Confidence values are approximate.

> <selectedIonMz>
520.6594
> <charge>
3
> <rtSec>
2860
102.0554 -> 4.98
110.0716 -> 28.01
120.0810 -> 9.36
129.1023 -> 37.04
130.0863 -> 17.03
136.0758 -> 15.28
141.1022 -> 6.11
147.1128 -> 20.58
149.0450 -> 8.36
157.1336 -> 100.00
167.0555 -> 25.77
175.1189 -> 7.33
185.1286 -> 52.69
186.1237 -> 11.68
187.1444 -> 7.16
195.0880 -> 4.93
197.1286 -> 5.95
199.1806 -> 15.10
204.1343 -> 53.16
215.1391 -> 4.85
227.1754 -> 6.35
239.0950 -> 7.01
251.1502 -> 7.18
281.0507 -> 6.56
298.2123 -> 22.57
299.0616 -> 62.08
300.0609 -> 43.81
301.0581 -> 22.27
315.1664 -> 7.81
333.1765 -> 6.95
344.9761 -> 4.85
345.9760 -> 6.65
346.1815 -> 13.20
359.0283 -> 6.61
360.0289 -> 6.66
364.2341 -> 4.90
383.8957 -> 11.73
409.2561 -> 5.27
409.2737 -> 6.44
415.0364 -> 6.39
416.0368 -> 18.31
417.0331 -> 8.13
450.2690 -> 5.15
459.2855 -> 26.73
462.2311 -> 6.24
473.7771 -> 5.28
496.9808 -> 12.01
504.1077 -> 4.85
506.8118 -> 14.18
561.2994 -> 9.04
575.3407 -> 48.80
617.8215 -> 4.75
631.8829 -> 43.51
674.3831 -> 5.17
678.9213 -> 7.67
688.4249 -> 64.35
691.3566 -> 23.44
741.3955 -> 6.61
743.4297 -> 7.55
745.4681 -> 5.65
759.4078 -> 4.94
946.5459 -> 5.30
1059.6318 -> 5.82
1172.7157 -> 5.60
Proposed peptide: ALLLHLRPVTLEGK
Estimated confidence: 99%
Not ruled out: none
Modified residues: none | Calculated mass: 1558.9559 Da | Error: +0.3 ppm | Explained intensity: 62% | Cleavages seen: 10 of 13 | Measured neutral mass: 1558.956 Da | Residues whose order the peaks leave open: P8-L11
Ions assigned:
102.0554 → Imm-E
110.0716 → Imm-H
129.1023 → y1-H2O
130.0863 → y1-NH3
147.1128 → y1
157.1336 → a2
185.1286 → b2
186.1237 → y2-H2O
187.1444 → internal TL-CO
197.1286 → internal PV
199.1806 → internal LL-CO
204.1343 → y2
215.1391 → internal TL
227.1754 → internal LL
251.1502 → internal LH
298.2123 → b3
315.1664 → y3-H2O
333.1765 → y3
364.2341 → internal LLH
409.2737 → b7++
450.2690 → y8++
459.2855 → y12+++
496.9808 → y13+++
506.8118 → y9++
575.3407 → y10++
631.8829 → y11++
678.9213 → b12++
688.4249 → y12++
743.4297 → y7

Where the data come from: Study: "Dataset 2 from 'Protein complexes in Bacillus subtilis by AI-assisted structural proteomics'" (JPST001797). The sample material stems from Bacillus subtilis subsp. subtilis str. 168. In-cell DSSO crosslinking, lysis, insoluble debris fraction, tryptic digestion, SCX enrichment/fractionation then peptide SEC; LC-MS/MS on Q Exactive HF with Ultimate 3000 UHPLC. Enzyme: trypsin. Note that the instrument was Q Exactive HF.